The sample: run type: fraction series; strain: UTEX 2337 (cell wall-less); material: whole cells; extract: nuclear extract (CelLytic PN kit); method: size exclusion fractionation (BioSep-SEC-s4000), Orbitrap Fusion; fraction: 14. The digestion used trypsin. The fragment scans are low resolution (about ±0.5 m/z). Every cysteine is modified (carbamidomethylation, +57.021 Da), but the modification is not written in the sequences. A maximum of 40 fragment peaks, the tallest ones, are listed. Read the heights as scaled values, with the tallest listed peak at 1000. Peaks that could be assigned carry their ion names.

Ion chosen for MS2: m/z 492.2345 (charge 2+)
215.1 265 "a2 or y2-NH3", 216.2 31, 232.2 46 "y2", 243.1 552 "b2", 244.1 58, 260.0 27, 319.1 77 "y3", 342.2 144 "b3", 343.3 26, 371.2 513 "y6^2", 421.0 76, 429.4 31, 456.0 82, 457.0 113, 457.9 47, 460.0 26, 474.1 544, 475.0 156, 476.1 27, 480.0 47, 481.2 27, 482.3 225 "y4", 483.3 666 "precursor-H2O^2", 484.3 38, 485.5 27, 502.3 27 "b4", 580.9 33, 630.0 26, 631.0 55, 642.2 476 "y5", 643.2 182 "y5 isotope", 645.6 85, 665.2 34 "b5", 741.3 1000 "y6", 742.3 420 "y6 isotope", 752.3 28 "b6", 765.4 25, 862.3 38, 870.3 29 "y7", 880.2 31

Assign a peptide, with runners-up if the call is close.
LEVCYSGR - 0.99

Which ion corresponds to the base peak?
m/z 741.3 = y6; the last 6 residues (VCYSGR), charge 1+.

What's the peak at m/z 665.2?
At m/z 665.2 the ion is b5, which denotes the first 5 residues (LEVCY), charge 1+.

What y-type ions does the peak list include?
y2, y3, y4, y5, y6 and y7.